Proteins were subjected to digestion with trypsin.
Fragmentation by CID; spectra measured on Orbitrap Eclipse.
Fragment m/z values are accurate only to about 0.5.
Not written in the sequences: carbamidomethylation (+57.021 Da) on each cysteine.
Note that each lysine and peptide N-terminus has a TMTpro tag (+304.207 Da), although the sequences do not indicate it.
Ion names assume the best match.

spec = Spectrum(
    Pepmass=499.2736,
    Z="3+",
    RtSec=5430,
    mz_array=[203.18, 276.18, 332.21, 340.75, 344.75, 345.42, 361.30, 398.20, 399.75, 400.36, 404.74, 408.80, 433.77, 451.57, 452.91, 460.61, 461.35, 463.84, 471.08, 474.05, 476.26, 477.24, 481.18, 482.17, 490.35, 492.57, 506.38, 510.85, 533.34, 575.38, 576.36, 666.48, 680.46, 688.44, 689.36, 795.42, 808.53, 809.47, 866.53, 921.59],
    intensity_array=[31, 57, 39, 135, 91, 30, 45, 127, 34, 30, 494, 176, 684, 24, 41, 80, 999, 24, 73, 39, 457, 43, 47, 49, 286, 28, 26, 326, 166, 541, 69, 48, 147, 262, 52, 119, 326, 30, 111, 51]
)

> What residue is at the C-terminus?
Arginine, written R.

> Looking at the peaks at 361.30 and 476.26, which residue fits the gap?
Gap 114.96: aspartate (D), residue mass 115.03.

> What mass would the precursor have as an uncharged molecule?
In daltons, 1494.799, from (m/z − 1.00728) × 3.

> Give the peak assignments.
361.30,y3 +DAR
476.26,y4 +D
575.38,y5 +V
688.44,y6 +L
344.75,y6++
408.80,y7++ +Q
533.34,b2 +DL
680.46,b3 +F
340.75,b3++
808.53,b4 +Q
404.74,b4++
921.59,b5 +L
461.35,b5++
510.85,b6++ +V
399.75,y7-H2O++
477.24,y4 M+1
576.36,y5 M+1
689.36,y6 M+1
809.47,b4 M+1

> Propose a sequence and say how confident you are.
DLFQLVDDAR
Chance of being right: 99%
Other contenders: none

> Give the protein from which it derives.
5'-3' exonuclease (DEJ46_31940, A0A5P2B1Z6), residues 150 to 159.

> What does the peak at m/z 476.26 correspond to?
The ion y4 gives the peak at m/z 476.26; it corresponds to the last 4 residues (DDAR), charge 1+.

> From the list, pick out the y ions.
y3, y4, y5, y6 and y7.